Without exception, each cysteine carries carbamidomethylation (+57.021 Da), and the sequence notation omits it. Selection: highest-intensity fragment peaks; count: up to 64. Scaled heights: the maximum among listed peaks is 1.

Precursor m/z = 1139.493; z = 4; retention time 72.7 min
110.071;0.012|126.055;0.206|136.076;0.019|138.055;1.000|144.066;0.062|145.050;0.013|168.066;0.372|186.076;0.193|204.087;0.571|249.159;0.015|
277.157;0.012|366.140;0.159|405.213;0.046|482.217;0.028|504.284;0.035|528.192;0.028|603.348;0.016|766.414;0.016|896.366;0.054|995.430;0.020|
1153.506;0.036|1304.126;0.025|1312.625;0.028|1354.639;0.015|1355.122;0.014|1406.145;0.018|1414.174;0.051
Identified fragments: 110.071 = immonium H | 136.076 = immonium Y | 138.055 = HexNAc fragment | 144.066 = HexNAc fragment | 168.066 = HexNAc-2H2O | 186.076 = HexNAc-H2O | 204.087 = HexNAc | 249.159 = a2+ | 277.157 = b2+ | 366.140 = HexHexNAc | 405.213 = b3+ | 482.217 = y3+ | 504.284 = b4+ | 528.192 = Hex2HexNAc | 603.348 = b5+ | 766.414 = b6+ | 896.366 = y7+ | 995.430 = y8+ | 1153.506 = y10+ | 1312.625 = Y0++ | 1414.174 = Y1++
Sequence: YIQVVYLHNNNISAVGQNDFCR, glycosylated (about 1931 Da of glycan, composition uncertain) - good
Measured neutral mass: 4553.943 Da

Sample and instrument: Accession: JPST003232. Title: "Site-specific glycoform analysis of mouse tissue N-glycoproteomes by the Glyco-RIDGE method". The biological material was derived from Mus musculus. The study maps site-specific N-glycoforms across six mouse tissues (kidney, liver, pancreas, spleen, stomach, testis) to compare glycan heterogeneity between tissues. It uses an MS1-based glycopeptide detection method (Glyco-RIDGE). Glycopeptides were desialylated and some were fractionated on reversed-phase (ODS) before LC-MS. Conditions of this sample: material: stomach. Proteins were cut into peptides with trypsin. Mass spectrometer used: LTQ Orbitrap Velos.